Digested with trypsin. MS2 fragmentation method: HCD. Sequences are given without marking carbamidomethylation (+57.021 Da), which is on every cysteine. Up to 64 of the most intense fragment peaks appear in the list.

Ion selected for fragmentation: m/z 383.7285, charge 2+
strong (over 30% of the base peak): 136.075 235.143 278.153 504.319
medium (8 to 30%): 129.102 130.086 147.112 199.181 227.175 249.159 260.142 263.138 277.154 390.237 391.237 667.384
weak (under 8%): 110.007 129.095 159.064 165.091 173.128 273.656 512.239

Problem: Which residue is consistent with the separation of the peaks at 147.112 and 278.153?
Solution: Difference 131.041, in line with methionine (M) (residue mass 131.040).

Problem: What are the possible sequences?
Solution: VYLLMK
Reliability: very strong
Alternative assignments: none

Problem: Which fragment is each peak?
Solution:
  136.075 Y immonium
  235.143 a2
  278.153 y2
  504.319 y4
  147.112 y1
  391.237 y3
  667.384 y5
  227.175 internal-LL
  129.102 y1-H2O
  263.138 b2
  390.237 internal-YLL
  277.154 internal-YL
  249.159 internal-YL-CO
  260.142 y2-H2O
  130.086 y1-NH3
  199.181 internal-LL-CO